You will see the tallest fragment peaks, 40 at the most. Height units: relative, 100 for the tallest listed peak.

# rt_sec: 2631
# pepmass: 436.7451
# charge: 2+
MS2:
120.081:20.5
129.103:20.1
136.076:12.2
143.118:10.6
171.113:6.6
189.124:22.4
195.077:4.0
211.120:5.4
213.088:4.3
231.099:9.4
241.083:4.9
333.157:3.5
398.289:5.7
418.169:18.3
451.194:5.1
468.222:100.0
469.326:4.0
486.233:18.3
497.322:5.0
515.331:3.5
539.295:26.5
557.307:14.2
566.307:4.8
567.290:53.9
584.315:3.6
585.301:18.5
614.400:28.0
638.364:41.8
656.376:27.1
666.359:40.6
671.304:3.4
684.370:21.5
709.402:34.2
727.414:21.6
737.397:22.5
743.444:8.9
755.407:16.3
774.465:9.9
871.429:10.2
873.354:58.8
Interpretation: EEARVVAV
Chance of being right: 99%
Calculated monoisotopic mass: 871.4763 Da; Intensity explained: 58%; From protein: 5'-3' exoribonuclease 1 (XRN1, Q8IZH2); Position in protein: 723-730; Organism: Homo sapiens; Observed mass: 871.476 Da
Labelled peaks:
468.222 → b4-H2O
567.290 → b5-H2O
666.359 → b6-H2O
614.400 → y6
656.376 → a6
737.397 → b7-H2O
189.124 → y2
727.414 → a7
684.370 → b6
585.301 → b5
486.233 → b4
755.407 → b7
557.307 → a5
231.099 → a2
743.444 → y7
171.113 → y2-H2O
241.083 → b2-H2O

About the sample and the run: Taxon: Homo sapiens. Experimental condition: material: lung tumor tissue; clinical group: non-small cell lung carcinoma; extract: MHC class I immunoprecipitation (W6/32), eluted peptides. These peptides were analyzed without prior protease digestion. What were the spectra measured on? orbitrap.